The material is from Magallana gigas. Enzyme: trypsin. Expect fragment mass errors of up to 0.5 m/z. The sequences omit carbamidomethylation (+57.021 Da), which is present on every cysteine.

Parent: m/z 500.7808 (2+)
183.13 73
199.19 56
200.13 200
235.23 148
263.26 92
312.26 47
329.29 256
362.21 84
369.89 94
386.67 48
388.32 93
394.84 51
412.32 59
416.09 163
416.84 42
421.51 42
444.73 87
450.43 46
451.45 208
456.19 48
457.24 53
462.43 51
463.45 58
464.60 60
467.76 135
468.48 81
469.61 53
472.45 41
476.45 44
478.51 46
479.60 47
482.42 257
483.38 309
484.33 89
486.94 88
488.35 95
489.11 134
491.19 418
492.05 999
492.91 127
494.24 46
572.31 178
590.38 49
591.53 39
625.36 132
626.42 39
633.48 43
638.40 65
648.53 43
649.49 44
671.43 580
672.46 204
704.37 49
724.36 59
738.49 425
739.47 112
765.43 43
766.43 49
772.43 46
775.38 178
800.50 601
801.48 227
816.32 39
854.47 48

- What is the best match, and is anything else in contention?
  * VYLNNHLK: 0.95

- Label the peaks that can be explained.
  492.05 [precursor-H2O(2+)]; 738.49 [y6]; 451.45 [y7(2+)]; 235.23 [a2]; 625.36 [y5]; 739.47 [y6+i]; 369.89 [y6(2+)]; 263.26 [b2]; 724.36 [b6-NH3]; 854.47 [b7]; 494.24 [y4-NH3]; 472.45 [b4-H2O]; 626.42 [y5+i]

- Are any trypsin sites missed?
  Missed cleavages: none.